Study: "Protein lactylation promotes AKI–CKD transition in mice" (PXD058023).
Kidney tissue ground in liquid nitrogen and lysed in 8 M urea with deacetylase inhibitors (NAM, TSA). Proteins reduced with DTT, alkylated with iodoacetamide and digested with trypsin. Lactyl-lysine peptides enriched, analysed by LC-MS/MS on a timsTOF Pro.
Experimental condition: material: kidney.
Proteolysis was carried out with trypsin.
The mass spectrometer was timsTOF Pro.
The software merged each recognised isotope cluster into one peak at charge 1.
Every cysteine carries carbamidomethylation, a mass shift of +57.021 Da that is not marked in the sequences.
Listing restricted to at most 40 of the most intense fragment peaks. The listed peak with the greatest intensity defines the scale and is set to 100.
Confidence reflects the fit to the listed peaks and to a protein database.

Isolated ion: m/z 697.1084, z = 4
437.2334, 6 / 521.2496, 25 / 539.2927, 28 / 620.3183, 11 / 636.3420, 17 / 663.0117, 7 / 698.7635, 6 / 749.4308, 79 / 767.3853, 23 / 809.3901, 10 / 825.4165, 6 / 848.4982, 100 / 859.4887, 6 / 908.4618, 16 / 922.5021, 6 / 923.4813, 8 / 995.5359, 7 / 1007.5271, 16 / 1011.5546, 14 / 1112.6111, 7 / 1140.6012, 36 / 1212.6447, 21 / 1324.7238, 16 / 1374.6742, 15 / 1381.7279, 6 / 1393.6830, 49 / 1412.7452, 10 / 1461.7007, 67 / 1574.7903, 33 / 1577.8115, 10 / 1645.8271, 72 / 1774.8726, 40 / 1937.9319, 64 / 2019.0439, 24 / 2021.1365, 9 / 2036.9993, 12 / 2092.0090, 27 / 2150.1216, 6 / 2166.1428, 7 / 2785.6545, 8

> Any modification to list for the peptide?
Yes, as follows: oxidation on M24.

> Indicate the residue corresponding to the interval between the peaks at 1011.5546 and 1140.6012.
Gap of 129.0466 observed, consistent with residue mass 129.0426 for glutamate (E).

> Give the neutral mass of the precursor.
First m/z − 1.00728, then × 4: 2784.404 Da.

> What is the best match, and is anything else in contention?
RPEGVPLVYEALSWQHGVFVGAAM[Oxidation]R, very strong

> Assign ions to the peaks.
521.2496 is y5+, 539.2927 is b5+, 620.3183 is y6+, 636.3420 is b6+, 749.4308 is b7+, 767.3853 is y7+, 848.4982 is b8+, 923.4813 is y9+, 1011.5546 is b9+, 1112.6111 is a10+, 1140.6012 is b10+, 1324.7238 is b12+, 1374.6742 is y12+, 1461.7007 is y13+, 1574.7903 is y14+, 1645.8271 is y15+, 1774.8726 is y16+, 1937.9319 is y17+, 2019.0439 is b18+, 2036.9993 is y18+